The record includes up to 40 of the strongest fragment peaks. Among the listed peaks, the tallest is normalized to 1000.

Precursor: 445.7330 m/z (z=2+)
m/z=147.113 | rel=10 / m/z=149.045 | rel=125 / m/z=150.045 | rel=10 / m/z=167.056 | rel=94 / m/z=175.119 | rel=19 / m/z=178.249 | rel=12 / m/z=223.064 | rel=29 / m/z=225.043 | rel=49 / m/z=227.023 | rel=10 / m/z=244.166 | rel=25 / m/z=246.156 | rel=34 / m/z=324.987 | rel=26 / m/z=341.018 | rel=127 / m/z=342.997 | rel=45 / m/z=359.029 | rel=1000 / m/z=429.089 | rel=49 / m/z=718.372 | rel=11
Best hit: ATAGASTSPK (90%)
Modified residues: none; Calculated mass: 889.4505 Da; Precursor mass error: +1.1 ppm; Share of listed intensity explained: 3%; Backbone bonds with an ion: 3 of 9; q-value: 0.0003; Protein: Polysaccharide deacetylase (Moth_1858, Q2RHD1); Position in protein: 316-325; Observed mass: 889.451 Da; Stretches of unproven order: A1-T2, A3-S8
What each peak is:
y1 +K: 147.113
y2 +P: 244.166
y8: 718.372

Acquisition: The sample was taken from Moorella thermoacetica ATCC 39073. Recorded for this sample: strain: ATCC 39073. The digest was prepared with trypsin. Instrument used: Orbitrap Fusion Lumos. Fragmentation used: HCD.